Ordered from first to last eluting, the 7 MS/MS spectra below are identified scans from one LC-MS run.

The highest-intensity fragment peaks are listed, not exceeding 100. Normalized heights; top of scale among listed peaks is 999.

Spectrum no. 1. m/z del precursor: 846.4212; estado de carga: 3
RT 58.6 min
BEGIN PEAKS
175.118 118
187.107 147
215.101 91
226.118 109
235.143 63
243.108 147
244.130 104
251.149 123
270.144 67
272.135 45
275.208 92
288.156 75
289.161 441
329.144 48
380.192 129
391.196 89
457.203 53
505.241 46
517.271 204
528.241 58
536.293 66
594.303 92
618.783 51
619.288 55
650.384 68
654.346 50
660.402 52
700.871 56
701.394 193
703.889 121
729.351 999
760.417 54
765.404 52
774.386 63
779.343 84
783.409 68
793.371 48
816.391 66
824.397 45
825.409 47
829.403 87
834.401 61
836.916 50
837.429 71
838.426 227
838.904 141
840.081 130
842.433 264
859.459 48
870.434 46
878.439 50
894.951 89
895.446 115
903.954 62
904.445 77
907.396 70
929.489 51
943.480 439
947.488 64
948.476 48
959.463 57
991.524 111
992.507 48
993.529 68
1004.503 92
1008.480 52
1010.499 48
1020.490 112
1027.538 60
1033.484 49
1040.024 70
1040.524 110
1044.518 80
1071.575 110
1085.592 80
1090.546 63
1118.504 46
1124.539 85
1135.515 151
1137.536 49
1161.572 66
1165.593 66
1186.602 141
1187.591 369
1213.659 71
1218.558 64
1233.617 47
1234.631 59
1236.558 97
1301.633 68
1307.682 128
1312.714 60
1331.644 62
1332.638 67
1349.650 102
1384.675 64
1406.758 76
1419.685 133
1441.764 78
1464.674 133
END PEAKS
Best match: DVNQANHQLDTIDKTLPDIDNR via the M+2 peak (near certain, 99%)
Peaks accounted for:
729.35: y(6)+
289.16: y(2)+
943.48: y(8)+
842.43: y(7)+
517.27: y(4)+
1135.52: b(10)+
243.11: internal NQ
187.11: a(2)+
838.90: b(15)-NH3++
1186.60: y(10)+
1464.67: b(13)+
840.08: precursor-NH3+++
175.12: y(1)+
895.45: b(16)-NH3++
1020.49: b(9)+
1071.58: y(9)+
1040.52: y(18)++ 13C
244.13: internal DK
1349.65: b(12)+
1236.56: b(11)+
1004.50: y(17)++
215.10: b(2)+
894.95: b(16)-H2O++
779.34: b(7)+
907.40: b(8)+
1040.02: y(18)++
1332.64: b(12)-H2O+ 13C
536.29: y(9)++
1218.56: b(11)-H2O+
947.49: y(16)++
774.39: y(20)+++
903.95: b(16)++
1331.64: b(12)-H2O+
528.24: b(5)+
700.87: y(12)++
619.29: b(11)++ 13C
457.20: b(4)+
618.78: b(11)++
329.14: b(3)+
825.41: y(7)-NH3+
870.43: y(15)-NH3++
272.14: y(2)-NH3+

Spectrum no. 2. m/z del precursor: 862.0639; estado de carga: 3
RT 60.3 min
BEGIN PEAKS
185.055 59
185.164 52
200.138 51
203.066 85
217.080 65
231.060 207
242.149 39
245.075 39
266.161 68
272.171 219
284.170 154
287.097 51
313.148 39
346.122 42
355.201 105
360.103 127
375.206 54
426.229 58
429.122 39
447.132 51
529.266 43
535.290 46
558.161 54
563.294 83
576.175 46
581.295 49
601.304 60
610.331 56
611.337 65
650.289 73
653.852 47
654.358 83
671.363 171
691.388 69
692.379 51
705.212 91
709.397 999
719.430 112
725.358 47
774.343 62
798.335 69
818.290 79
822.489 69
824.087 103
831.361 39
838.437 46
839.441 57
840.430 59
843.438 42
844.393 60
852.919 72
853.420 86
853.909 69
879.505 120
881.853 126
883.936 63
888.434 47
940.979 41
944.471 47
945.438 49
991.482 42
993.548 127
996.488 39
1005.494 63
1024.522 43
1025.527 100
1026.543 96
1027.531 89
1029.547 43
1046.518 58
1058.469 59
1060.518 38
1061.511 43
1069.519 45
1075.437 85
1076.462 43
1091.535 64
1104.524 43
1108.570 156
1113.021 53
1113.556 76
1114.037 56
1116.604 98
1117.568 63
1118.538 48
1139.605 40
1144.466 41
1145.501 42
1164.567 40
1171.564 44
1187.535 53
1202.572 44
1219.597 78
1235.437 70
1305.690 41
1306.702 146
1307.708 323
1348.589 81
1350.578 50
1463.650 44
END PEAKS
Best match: DDESEELKEC(+57.02)LQDNGLPTNIHK (near certain, 99%)
Peaks accounted for:
709.40: y(6)+
231.06: b(2)+
1108.57: y(10)+
284.17: y(2)+
993.55: y(9)+
360.10: b(3)+
881.85: b(15)++
879.51: y(8)+
355.20: y(6)++
705.21: b(6)+
1075.44: b(9)+
203.07: a(2)+
563.29: internal PTNIH
818.29: b(7)+
1219.60: y(11)-NH3+
822.49: y(7)+
691.39: y(6)-H2O+
266.16: y(2)-H2O+
1091.54: y(10)-NH3+
883.94: y(15)++
426.23: internal LPTN
558.16: b(5)-H2O+
447.13: b(4)+
287.10: internal DNG
692.38: y(6)-NH3+
576.18: b(5)+
1069.52: y(18)++
1104.52: y(19)-NH3++
346.12: internal ESE
313.15: internal PTN
996.49: y(17)-NH3++
429.12: b(4)-H2O+
1060.52: y(18)-H2O++

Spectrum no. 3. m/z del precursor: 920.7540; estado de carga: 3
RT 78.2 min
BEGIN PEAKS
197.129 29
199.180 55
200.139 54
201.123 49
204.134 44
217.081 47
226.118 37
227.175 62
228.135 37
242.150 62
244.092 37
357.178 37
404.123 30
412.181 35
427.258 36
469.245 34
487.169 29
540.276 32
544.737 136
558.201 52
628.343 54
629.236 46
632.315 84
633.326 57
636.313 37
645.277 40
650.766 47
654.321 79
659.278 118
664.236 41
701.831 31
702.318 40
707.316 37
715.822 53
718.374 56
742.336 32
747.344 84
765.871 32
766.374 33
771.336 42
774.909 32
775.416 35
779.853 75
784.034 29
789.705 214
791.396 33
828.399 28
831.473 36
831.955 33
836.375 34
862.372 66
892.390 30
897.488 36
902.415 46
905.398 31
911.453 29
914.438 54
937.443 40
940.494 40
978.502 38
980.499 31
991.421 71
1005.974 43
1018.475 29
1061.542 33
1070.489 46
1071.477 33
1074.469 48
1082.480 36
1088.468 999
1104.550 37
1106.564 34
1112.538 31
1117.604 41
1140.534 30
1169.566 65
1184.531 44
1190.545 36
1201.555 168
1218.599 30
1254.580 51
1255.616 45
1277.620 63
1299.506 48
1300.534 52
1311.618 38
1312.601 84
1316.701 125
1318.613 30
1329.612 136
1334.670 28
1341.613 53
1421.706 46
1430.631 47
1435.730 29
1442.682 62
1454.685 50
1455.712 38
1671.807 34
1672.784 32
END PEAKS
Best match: APQDKNPYC(+57.02)NEIQIPEDDYFFR via the M+1 peak (near certain, 99%)
Peaks accounted for:
1088.47: y(8)+
1201.56: y(9)+
544.74: y(8)++
1329.61: y(10)+
659.28: b(11)++
1312.60: y(10)-NH3+
632.32: y(4)+
747.34: y(5)+
654.32: b(6)+
779.85: b(13)++
991.42: y(7)+
862.37: y(6)+
242.15: internal IQ
1442.68: y(11)+
914.44: b(8)+
715.82: b(12)++
1300.53: b(11)-NH3+
1074.47: b(9)+
650.77: b(11)-NH3++
1430.63: b(12)+
1184.53: y(9)-NH3+
771.34: b(13)-NH3++
664.24: internal PYC(+57.02)NE
1311.62: y(10)-H2O+
226.12: internal PQ
707.32: b(12)-NH3++
636.31: b(6)-H2O+
357.18: internal NEI
244.09: internal QD
412.18: b(4)+
1671.81: b(14)+
540.28: b(5)+
404.12: internal C(+57.02)NE

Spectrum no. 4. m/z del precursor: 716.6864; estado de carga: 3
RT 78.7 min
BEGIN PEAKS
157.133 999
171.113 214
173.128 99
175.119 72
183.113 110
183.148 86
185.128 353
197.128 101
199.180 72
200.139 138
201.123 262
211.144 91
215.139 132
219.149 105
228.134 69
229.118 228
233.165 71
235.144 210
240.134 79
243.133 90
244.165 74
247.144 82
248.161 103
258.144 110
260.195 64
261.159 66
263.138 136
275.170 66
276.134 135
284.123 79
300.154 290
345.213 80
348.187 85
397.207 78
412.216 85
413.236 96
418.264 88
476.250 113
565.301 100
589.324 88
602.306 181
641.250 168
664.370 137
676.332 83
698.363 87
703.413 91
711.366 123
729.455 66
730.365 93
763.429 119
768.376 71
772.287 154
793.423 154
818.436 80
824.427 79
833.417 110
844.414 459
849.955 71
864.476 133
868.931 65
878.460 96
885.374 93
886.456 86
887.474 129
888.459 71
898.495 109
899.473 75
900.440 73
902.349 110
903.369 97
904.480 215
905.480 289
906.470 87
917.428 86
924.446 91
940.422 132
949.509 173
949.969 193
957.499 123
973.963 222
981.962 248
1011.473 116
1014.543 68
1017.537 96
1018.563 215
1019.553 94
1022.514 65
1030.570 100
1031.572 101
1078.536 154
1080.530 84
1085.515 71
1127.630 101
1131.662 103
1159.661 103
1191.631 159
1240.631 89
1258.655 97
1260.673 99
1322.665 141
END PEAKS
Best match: ALDSSDVHMIEADVVM(+15.99)GTLK via the M+1 peak (near certain, 99%)
Peaks accounted for:
157.13: a(2)+
185.13: b(2)+
300.15: b(3)+
201.12: y(4)-NH3++
981.96: y(18)++
949.51: y(9)+
1191.63: y(11)+
1078.54: y(10)+
1322.67: y(12)+
664.37: y(6)+
763.43: y(7)+
1127.63: y(11)-CH4SO+
565.30: y(5)+
878.46: y(8)+
730.37: y(13)++
924.45: y(17)++
418.26: y(4)+
698.36: y(13)-CH4SO++
1014.54: y(10)-CH4SO+
260.20: y(2)+

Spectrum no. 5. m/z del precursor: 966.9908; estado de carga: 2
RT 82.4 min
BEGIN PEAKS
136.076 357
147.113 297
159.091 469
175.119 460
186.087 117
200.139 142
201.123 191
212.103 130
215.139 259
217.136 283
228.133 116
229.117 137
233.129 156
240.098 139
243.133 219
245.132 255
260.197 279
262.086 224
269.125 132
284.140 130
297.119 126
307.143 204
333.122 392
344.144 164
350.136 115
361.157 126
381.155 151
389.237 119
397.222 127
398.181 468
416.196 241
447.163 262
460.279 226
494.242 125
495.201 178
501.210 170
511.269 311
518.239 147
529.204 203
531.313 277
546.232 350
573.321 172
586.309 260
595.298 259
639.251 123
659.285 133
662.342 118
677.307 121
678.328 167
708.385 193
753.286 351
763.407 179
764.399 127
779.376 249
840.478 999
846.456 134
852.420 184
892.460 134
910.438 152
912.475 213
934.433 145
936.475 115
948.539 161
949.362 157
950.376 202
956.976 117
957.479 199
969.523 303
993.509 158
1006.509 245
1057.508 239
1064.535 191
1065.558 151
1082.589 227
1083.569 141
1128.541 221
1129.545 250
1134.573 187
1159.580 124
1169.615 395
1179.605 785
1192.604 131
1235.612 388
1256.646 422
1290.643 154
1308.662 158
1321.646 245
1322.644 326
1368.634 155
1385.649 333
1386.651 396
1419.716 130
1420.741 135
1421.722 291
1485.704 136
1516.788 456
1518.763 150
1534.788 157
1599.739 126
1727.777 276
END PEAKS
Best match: MLGNPYSSLEPGLGPLMR via the M+1 peak (near certain, 99%)
Peaks accounted for:
840.48: y(8)+
398.18: b(4)-H2O+
175.12: y(1)+
1516.79: y(14)+
1256.65: y(12)+
1169.62: y(11)+
136.08: imm Y
969.52: y(9)+
217.14: a(2)+
245.13: b(2)+
416.20: b(4)+
1082.59: y(10)+
957.48: precursor-H2O++
573.32: y(5)+
1065.56: y(10)-NH3+
892.46: y(17)-NH3++
659.29: b(6)-NH3+
269.13: internal GNP
284.14: b(3)-H2O+
1419.72: y(13)+
228.13: internal GLG

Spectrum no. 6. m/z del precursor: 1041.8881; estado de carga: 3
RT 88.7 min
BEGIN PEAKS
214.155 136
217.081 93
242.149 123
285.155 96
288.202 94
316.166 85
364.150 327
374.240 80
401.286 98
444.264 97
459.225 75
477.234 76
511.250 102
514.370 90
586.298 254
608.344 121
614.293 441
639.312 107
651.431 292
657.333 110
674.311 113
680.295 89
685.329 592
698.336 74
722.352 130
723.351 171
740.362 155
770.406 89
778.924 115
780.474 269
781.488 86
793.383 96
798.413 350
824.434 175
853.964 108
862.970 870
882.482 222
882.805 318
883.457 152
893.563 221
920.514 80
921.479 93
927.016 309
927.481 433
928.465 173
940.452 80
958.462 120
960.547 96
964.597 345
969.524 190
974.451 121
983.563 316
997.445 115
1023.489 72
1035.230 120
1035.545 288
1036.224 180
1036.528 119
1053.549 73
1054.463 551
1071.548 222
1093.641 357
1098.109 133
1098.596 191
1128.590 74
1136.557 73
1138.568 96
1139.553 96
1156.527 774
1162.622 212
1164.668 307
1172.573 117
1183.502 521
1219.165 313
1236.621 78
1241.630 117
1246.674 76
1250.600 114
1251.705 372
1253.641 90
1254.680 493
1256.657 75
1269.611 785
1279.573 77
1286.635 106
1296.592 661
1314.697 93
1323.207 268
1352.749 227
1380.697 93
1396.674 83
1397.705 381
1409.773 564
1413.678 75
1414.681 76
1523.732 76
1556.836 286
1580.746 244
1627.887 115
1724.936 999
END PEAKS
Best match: TDFLHALENDIKPAFGTSAEALEHLLIR via the M+2 peak (near certain, 99%)
Peaks accounted for:
1724.94: y(16)+
862.97: y(16)++
1269.61: b(11)+
1156.53: b(10)+
685.33: b(6)+
1409.77: y(13)+
1254.68: y(23)++
614.29: b(5)+
1397.71: b(12)+
1251.71: y(11)+
1093.64: y(9)+
798.41: b(7)+
964.60: y(8)+
364.15: b(3)+
983.56: y(18)++
1219.17: y(22)++
927.02: y(17)++
1164.67: y(10)+
651.43: y(5)+
1035.55: precursor-NH3+++
1556.84: y(14)+
780.47: y(6)+
1323.21: y(24)++
586.30: a(5)+
1352.75: y(12)+
893.56: y(7)+
1162.62: y(21)++
778.92: y(14)++
1627.89: y(15)+
657.33: a(6)+
853.96: y(16)-H2O++
401.29: y(3)+
444.26: internal KPAF
288.20: y(2)+
217.08: b(2)+
1314.70: y(24)-NH3++
514.37: y(4)+
770.41: y(14)-NH3++
316.17: internal PAF
477.23: b(4)+
459.23: b(4)-H2O+
1023.49: b(9)-H2O+

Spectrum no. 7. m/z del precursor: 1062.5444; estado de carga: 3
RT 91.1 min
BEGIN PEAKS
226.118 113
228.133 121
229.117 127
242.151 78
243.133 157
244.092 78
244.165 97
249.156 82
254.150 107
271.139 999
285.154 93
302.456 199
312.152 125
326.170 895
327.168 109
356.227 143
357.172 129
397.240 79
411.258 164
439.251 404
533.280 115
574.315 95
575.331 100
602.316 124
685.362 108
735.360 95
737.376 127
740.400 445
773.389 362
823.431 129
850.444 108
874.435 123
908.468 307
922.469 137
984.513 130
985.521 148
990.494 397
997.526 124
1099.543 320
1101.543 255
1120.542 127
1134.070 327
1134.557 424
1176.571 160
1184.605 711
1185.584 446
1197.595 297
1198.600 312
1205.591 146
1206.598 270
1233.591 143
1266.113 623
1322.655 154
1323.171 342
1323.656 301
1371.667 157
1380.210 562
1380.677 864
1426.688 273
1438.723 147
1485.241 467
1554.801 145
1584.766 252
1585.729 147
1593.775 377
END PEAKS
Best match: TIPLDIYTGIDDEIAKEVAEFLGFKEEK via the M+2 peak (very likely, 90%)
Peaks accounted for:
326.17: internal PLD
1184.61: y(21)++
1266.11: y(22)++
1380.21: y(24)++
1485.24: y(26)++
439.25: internal IPLD
990.49: y(26)+++
1134.07: y(20)++
1198.60: y(10)+ 13C
1197.60: y(10)+
1371.67: y(24)-NH3++
1322.66: y(23)++
985.52: b(18)-NH3++
737.38: y(6)+
602.32: internal PLDIY
997.53: y(8)+
533.28: y(4)+
850.44: y(7)+

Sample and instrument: Sample source (organism): Nasonia vitripennis. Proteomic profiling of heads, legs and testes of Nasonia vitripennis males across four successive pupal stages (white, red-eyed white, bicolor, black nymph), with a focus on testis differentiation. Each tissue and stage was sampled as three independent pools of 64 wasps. Tissues crushed in liquid nitrogen, lysed in PBS with 0.1% SDS and protease inhibitors; 15 µg short-run SDS-PAGE, single band in-gel reduced, alkylated, trypsin-digested; label-free nanoLC-MS/MS on Q Exactive HF. The digest was prepared with trypsin. MS/MS acquired on Q Exactive HF.